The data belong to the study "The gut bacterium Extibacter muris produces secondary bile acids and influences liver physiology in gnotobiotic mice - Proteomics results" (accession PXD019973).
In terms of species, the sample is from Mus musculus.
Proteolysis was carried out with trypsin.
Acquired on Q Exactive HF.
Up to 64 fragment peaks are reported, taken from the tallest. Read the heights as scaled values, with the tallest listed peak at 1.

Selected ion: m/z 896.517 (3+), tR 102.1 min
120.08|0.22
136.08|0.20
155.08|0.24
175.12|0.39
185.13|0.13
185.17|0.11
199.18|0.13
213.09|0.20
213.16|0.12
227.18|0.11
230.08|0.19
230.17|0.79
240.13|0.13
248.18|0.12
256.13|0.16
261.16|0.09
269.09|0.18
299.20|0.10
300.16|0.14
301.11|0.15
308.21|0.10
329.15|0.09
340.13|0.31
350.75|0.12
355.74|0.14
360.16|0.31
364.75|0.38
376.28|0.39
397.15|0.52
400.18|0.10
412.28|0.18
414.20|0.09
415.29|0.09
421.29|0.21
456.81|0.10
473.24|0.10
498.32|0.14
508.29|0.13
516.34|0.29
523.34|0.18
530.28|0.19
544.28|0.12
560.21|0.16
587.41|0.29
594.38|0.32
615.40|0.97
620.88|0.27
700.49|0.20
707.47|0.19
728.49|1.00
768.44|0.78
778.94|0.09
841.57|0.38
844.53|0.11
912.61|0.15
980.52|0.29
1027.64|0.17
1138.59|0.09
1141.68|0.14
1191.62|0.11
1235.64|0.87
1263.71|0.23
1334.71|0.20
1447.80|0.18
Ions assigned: 120.08 imm F | 136.08 imm Y | 155.08 int PG | 175.12 y1 | 185.13 int LA | 185.17 int VL-CO | 199.18 int LL-CO | 213.09 int PD | 213.16 int VL | 227.18 int LL | 230.08 int DN | 230.17 intact tag | 256.13 int PGT | 261.16 int FL | 299.20 b4-H2O^2 | 300.16 int LAD | 301.11 int ADN | 308.21 b4^2 | 329.15 int DNV | 355.74 b5-H2O^2 | 360.16 int PDF | 364.75 b5^2 | 400.18 int ADNV | 412.28 b6-H2O^2 | 414.20 int LADN | 415.29 b2 | 421.29 b6^2 | 456.81 b7^2 | 473.24 int PDFL | 498.32 b3-H2O | 508.29 y4 | 516.34 b3 | 544.28 int PDFLA | 587.41 a4 | 615.40 b4 | 620.88 b10^2 | 700.49 a5 | 728.49 b5 | 768.44 y6 | 841.57 b6 | 912.61 b7 | 980.52 y8 | 1027.64 b8 | 1138.59 y10 | 1141.68 b9 | 1235.64 y11 | 1334.71 y12 | 1447.80 y13
Plausible peptides:
1) K(+229.16)GTVLLADNVIVPGTPDFLAYVR	95%
PTMs: a TMT 6/10/11-plex tag on K1
Theoretical neutral mass: 2686.5261 Da
Measured neutral mass: 2686.529 Da